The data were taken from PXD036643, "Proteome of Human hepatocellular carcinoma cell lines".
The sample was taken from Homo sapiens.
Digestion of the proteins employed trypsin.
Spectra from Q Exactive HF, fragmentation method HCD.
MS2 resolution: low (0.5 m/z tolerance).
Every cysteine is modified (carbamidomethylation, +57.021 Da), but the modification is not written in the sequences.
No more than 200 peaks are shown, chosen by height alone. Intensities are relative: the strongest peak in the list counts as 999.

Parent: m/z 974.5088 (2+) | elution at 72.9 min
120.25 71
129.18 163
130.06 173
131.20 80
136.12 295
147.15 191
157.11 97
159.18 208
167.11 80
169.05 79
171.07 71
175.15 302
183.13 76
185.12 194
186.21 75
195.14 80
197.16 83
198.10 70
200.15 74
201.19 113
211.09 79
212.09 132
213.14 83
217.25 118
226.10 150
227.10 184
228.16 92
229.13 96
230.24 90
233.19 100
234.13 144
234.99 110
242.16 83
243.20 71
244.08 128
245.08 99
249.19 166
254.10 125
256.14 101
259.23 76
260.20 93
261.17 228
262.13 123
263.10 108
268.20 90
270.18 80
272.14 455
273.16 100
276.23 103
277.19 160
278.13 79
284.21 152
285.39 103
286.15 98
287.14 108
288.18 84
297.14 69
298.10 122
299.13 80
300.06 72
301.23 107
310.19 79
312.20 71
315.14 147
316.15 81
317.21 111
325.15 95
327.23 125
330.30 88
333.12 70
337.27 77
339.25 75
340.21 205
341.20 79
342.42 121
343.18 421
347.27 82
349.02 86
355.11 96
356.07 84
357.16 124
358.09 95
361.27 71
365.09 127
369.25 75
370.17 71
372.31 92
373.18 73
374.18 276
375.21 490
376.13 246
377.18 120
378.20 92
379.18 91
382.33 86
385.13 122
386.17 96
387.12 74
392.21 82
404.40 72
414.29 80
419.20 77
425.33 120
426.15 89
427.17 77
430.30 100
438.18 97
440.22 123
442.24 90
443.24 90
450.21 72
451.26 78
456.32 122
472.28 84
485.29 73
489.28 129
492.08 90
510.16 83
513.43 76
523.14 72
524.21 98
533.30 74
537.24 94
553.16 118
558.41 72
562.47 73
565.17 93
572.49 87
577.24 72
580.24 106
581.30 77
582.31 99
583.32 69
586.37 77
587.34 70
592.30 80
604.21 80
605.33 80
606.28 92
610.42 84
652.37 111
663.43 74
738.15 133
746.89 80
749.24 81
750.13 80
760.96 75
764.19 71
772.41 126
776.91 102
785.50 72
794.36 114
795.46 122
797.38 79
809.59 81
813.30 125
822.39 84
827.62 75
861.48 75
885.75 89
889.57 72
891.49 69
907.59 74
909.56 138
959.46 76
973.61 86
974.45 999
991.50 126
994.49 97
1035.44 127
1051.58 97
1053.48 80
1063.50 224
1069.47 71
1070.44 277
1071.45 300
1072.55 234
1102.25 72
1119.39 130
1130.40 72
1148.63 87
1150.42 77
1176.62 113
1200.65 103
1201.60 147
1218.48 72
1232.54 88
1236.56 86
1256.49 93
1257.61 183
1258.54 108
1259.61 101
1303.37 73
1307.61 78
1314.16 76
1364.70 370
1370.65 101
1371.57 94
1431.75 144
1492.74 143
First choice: SAIAIQGGLTELPWDGGLK + a sodium ion in place of a proton (+21.982 Da) (site open) - high, 90%
Source protein: Glycerol-3-phosphate acyltransferase 3 (GPAT3, Q53EU6); Position in protein: 389-407; Measured neutral mass: 1947.003 Da
Interpreted peaks: 129.18 [y1-H2O+] | 130.06 [y1-NH3+] | 147.15 [y1+] | 242.16 [y2-H2O+] | 244.08 [a3+] | 254.10 [b3-H2O+] | 260.20 [y2+] | 272.14 [b3+] | 315.14 [a4+] | 317.21 [y3+] | 325.15 [b4-H2O+] | 343.18 [b4+] | 357.16 [y4-NH3+] | 374.18 [y4+] | 456.32 [b5+] | 472.28 [y5-NH3+] | 489.28 [y5+] | 772.41 [y7+] | 1063.50 [b11+] | 1176.62 [b12+] | 1307.61 [y12+] | 1364.70 [y13+] | 1492.74 [y14+]